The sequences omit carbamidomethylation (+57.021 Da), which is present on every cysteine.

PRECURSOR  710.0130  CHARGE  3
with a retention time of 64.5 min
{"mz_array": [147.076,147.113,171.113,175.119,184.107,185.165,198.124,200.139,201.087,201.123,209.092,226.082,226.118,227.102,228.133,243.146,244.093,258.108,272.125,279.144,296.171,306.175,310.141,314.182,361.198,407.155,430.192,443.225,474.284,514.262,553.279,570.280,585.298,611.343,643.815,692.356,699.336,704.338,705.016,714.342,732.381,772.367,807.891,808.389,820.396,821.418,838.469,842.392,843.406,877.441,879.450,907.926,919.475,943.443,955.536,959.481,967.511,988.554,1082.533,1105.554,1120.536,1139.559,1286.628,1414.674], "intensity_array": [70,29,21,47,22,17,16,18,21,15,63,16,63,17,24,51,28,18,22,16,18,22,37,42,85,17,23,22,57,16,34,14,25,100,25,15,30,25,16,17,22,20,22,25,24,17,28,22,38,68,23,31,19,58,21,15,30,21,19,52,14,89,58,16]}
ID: NKAEAAEQFGDEQVHIWR - 0.99
Modified residues: none
Calculated mass: 2127.0134 Da
Mass error: +1.8 ppm
Explained intensity: 61%
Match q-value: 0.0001
Residues the ladder does not order: N1-K2, Q13-V14
Annotation: 175.12 [y(1)], 200.14 [int(KA)], 201.09 [int(AE)], 226.12 [b(2)-NH3], 228.13 [int(QV)], 243.15 [b(2)], 258.11 [int(EQ)], 272.13 [int(AEA)], 296.17 [b(3)-H2O], 306.18 [y(4)++], 314.18 [b(3)], 361.20 [y(2)], 443.23 [b(4)], 474.28 [y(3)], 514.26 [b(5)], 570.28 [y(9)++], 585.30 [b(6)], 611.34 [y(4)], 643.82 [y(10)++], 699.34 [y(11)-NH3++], 704.34 [precursor-NH3+++], 714.34 [b(7)], 772.37 [y(12)++], 807.89 [y(13)++], 808.39 [y(13)++ iso1], 838.47 [y(6)], 842.39 [b(8)], 843.41 [y(14)++], 907.93 [y(15)++], 943.44 [y(16)++], 967.51 [y(7)], 1082.53 [y(8)], 1139.56 [y(9)], 1286.63 [y(10)], 1414.67 [y(11)]

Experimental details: Digestion: trypsin.